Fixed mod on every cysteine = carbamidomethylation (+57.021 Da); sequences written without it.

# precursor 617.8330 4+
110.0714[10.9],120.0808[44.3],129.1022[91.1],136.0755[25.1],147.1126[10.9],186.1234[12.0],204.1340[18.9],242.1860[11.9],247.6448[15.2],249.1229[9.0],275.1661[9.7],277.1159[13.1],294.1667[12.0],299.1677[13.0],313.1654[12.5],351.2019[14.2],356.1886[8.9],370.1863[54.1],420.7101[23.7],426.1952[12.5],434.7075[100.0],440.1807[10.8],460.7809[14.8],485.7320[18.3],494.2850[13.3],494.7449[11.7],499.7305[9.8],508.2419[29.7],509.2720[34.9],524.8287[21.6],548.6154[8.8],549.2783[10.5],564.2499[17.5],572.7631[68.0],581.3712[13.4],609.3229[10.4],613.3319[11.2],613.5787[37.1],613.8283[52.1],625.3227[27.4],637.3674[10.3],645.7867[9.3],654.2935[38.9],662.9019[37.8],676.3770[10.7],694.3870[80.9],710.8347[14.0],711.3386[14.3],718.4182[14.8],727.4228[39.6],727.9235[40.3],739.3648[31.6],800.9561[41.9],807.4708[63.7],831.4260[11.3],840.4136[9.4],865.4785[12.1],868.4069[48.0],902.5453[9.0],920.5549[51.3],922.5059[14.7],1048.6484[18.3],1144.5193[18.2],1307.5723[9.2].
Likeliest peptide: HRVTMNEFEYLKLLGKGTFGK (high)
Calculated mass: 2467.3046 Da | Precursor error: -0.7 ppm | Matched intensity: 93% | Bond coverage: 17 of 20 | Measured neutral mass: 2467.303 Da
Identified fragments: immonium H (110.0714), immonium F (120.0808), y1-H2O (129.1022), immonium Y (136.0755), y1 (147.1126), y2-H2O (186.1234), y2 (204.1340), internal-LK (242.1860), b4++ (247.6448), internal-TF (249.1229), internal-EF (277.1159), b2 (294.1667), b5++ (313.1654), y3 (351.2019), b6++ (370.1863), b7-NH3++ (426.1952), b7++ (434.7075), internal-FEY (440.1807), y9++ (460.7809), b4 (494.2850), b8-NH3++ (499.7305), b8++ (508.2419), y5 (509.2720), y10++ (524.8287), b9-NH3++ (564.2499), b9++ (572.7631), y11++ (581.3712), parent-H2O++++ (613.3319), parent-NH3++++ (613.5787), parent-NH3++++ isotope (613.8283), b5 (625.3227), y6 (637.3674), b10-NH3++ (645.7867), b10++ (654.2935), y12++ (662.9019), y7-H2O (676.3770), y7 (694.3870), b11++ (710.8347), b11++ isotope (711.3386), y13-H2O++ (718.4182), y13++ (727.4228), y13++ isotope (727.9235), b6 (739.3648), y14++ (800.9561), y8 (807.4708), b13++ (831.4260), a7 (840.4136), y15++ (865.4785), b7 (868.4069), y9-H2O (902.5453), y9 (920.5549), y16++ (922.5059), y10 (1048.6484), b9 (1144.5193), b10 (1307.5723)

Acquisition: The sample was obtained from Homo sapiens. Proteolysis: trypsin. The technique used to fragment the peptides was HCD.